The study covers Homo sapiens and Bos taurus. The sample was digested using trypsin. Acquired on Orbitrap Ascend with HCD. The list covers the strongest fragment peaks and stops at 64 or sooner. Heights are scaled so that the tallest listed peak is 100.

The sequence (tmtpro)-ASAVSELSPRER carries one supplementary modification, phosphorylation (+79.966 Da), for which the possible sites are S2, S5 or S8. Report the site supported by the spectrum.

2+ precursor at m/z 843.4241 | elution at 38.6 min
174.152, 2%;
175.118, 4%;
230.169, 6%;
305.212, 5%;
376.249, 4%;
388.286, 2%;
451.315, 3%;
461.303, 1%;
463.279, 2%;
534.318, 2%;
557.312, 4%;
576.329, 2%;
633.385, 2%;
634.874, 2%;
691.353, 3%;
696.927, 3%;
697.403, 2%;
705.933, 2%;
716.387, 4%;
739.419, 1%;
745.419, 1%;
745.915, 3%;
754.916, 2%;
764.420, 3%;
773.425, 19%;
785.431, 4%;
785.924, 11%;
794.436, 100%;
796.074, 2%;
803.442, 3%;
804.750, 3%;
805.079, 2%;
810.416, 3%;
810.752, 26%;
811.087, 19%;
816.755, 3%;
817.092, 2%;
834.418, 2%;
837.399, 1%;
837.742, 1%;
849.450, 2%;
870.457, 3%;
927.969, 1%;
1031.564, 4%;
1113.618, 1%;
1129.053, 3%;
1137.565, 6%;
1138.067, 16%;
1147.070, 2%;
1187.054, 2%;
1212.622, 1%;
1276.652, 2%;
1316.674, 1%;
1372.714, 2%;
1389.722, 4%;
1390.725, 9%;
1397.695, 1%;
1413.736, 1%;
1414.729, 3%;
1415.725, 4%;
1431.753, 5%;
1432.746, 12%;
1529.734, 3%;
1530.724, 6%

Judged by y6 at 837.399 and b6 at 849.450, the fit is to S8 and not to S5. Ion(s) b2 at 463.279, b4 at 633.385 and b6 at 849.450: match for S8, no match for S2. S8 is the modified position, so the peptide reads (tmtpro)-ASAVSELS(ph)PRER.

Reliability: very high, 99%
Peak identities:
* 175.118 = y1
* 305.212 = intact tag
* 376.249 = b1
* 463.279 = b2
* 534.318 = b3
* 557.312 = y4
* 633.385 = b4
* 739.419 = y6-H3PO4
* 794.436 = precursor-H3PO4²⁺
* 834.418 = precursor-H2O²⁺
* 837.399 = y6
* 849.450 = b6
* 1031.564 = b8-H3PO4
* 1212.622 = y11-H3PO4